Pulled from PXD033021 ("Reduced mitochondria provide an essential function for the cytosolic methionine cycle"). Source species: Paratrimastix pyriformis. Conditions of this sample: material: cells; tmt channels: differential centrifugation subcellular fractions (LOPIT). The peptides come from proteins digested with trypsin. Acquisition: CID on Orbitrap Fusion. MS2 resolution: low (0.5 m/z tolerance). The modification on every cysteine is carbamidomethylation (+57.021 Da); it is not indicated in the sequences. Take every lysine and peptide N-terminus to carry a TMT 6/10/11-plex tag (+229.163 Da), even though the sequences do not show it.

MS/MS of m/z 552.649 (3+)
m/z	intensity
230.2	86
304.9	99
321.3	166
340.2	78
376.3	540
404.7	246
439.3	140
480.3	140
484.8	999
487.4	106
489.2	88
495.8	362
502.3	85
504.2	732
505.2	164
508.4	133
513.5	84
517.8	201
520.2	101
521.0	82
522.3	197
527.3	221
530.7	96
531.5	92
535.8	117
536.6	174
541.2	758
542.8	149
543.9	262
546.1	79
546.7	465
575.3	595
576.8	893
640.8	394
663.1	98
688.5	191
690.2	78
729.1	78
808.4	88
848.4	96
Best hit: LHQAECLAQK
Probability correct: 99%
Intensity explained: 67%; Bond coverage: 8 of 9; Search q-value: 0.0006
Fragment matches: 484.8: b6 2+ | 576.8: b8 2+ | 541.2: b7 2+ | 504.2: y2 | 575.3: y3 | 376.3: y1 | 546.7: p-H2O 3+ | 640.8: b9 2+ | 404.7: b5 2+ | 688.5: y4 | 505.2: y2 M+1 | 480.3: b2 | 304.9: b3 2+ | 848.4: y5 | 489.2: y6 2+ | 808.4: b5 | 340.2: b4 2+